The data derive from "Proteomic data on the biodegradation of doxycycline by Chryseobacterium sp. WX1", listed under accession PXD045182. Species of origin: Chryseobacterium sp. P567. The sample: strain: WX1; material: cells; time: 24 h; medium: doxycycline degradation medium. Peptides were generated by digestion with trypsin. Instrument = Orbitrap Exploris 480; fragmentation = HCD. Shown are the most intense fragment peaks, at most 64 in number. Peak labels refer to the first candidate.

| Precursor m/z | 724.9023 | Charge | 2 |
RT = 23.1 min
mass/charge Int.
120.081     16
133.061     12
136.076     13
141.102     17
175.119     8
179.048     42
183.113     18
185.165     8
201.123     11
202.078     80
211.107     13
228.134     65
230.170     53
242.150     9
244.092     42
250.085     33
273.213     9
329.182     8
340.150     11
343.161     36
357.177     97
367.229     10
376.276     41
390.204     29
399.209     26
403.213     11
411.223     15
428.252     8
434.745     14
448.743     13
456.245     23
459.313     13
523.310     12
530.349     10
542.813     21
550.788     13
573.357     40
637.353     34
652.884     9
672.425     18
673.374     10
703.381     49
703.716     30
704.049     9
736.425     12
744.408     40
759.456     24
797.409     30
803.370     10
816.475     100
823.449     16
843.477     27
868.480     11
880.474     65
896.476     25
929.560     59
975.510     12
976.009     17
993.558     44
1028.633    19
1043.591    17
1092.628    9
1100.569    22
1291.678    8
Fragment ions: 376.276 y1, 523.310 y2, 637.353 y3, 736.425 y4, 823.449 y5, 880.474 y6, 993.558 y7, 1092.628 y8, 228.134 b2, 357.177 b3, 456.245 b4, 459.313 y2-CH4SO, 573.357 y3-CH4SO, 672.425 y4-CH4SO, 759.456 y5-CH4SO, 816.475 y6-CH4SO, 929.560 y7-CH4SO, 1028.633 y8-CH4SO, 211.107 b2-NH3, 340.150 b3-NH3, 329.182 a3, 428.252 a4, 343.161 NEV internal, 230.170 intact tag
Ranking:
  INEVLGSVNM[Oxidation]K[TMT6plex] (99%)
Precursor error: -0.5 ppm
Intensity explained: 50%
Bonds covered: 9 of 10